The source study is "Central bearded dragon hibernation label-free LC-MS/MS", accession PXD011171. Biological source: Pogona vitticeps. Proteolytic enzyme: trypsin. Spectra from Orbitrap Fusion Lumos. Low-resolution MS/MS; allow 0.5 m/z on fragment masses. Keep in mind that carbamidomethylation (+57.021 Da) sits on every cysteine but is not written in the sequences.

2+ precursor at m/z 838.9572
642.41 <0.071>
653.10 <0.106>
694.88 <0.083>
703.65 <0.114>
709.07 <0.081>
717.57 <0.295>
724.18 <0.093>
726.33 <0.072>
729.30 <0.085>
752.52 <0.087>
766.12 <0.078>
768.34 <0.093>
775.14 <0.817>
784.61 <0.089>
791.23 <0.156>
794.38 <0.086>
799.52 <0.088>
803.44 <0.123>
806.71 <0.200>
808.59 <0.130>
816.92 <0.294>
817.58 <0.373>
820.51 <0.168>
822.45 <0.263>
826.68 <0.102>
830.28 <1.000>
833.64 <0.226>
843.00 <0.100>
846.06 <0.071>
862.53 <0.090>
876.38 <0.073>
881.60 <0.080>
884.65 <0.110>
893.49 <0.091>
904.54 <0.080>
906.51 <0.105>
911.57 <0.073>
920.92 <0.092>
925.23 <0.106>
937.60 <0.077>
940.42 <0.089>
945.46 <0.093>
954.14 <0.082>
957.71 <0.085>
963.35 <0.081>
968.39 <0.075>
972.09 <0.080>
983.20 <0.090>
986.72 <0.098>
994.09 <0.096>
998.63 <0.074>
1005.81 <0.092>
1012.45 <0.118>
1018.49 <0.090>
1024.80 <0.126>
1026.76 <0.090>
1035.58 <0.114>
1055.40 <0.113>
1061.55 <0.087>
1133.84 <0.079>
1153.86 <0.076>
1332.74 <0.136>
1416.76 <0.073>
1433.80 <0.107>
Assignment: SRTPSLPTPPNREPK
Chance of being right: 90%
Lower-ranked matches: none
Precursor error: -0.4 ppm
Matched intensity: 24%
Cleavages seen: 4 of 14
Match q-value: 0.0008
Source protein: Microtubule-associated protein (LOC110082048, A0ABM5GRP7)
Residues: 402-416
Species: Pogona vitticeps
Measured neutral mass: 1675.900 Da
Stretches of unproven order: S1-T3, P4-L6, P7-P9, P10-P14
Explained peaks:
* 1035.58 = y9
* 1332.74 = y12
* 642.41 = b6
* 937.60 = b9
* 766.12 = b14²⁺
* 822.45 = b8-H2O
* 717.57 = y13²⁺ or b13²⁺
* 1433.80 = y13 or b13
* 830.28 = precursor-H2O²⁺